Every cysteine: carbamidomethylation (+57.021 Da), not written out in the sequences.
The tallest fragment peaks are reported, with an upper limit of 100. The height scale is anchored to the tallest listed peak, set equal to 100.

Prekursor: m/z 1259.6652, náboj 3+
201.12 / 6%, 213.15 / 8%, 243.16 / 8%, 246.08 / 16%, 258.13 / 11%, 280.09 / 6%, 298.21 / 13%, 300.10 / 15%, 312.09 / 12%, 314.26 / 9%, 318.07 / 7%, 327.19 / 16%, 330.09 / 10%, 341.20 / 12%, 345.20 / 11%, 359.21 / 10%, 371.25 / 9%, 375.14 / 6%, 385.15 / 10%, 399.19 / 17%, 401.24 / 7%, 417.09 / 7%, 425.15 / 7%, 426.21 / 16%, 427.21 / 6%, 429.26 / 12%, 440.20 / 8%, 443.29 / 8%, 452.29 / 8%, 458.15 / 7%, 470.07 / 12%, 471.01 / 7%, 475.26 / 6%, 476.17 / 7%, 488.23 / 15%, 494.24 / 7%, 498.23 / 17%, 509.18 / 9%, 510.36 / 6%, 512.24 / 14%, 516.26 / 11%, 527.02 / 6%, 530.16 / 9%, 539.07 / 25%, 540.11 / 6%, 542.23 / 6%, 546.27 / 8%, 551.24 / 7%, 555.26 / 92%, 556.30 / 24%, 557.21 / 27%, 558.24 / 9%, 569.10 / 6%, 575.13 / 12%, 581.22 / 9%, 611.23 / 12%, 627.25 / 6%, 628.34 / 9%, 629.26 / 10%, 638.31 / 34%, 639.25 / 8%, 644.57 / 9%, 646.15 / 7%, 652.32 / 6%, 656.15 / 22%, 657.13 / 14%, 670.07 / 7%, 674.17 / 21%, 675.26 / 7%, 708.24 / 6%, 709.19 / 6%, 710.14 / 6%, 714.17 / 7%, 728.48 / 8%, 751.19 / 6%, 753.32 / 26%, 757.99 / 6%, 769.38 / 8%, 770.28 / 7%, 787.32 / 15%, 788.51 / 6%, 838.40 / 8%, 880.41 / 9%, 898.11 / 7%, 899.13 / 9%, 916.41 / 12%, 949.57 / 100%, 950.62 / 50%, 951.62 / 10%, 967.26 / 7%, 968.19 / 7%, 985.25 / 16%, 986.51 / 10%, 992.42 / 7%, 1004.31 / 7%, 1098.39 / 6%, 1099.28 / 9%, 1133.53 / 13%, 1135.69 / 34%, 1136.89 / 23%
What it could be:
1. SAVTESVLESIISPVTMSEFLEEYWPVK(but)PLVAR (probable, 90%)
Modified residues: butyrylation on K28 | Formula: C174H274N38O53S | Calculated monoisotopic mass: 3775.9634 Da | Precursor mass error: +2.7 ppm | Share of listed intensity explained: 44% | Backbone bonds with an ion: 15 of 32 | Protein: Uncharacterized protein YxbC (yxbC, P46327) | Location: 2-34 | Observed mass: 3775.974 Da
Ion assignments: y2 (246.08), b3 (258.13), y3 (345.20), b4 (359.21), y4-H2O (440.20), y4 (458.15), y8++ (475.26), b5 (488.23), y5 (555.26), y5 13C (556.30), b6-H2O (557.21), b6-H2O 13C (558.24), b6 (575.13), b7 (674.17), b7 13C (675.26), y6 (753.32), b8-H2O (769.38), b8 (787.32), b8 13C (788.51), b9 (916.41), y8 (949.57), y8 13C (950.62), y18++ (1133.53), y9 (1135.69), y9 13C (1136.89)

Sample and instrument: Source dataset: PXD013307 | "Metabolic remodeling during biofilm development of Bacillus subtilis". Biological source: Bacillus subtilis subsp. subtilis NCIB 3610 = ATCC 6051 = DSM 10. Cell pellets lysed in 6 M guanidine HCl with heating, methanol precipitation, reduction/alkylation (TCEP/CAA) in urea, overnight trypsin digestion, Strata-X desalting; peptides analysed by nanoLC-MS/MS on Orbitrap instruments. Peptides were generated by digestion with trypsin. Fragmented by HCD. The fragment scans are low resolution (about ±0.5 m/z).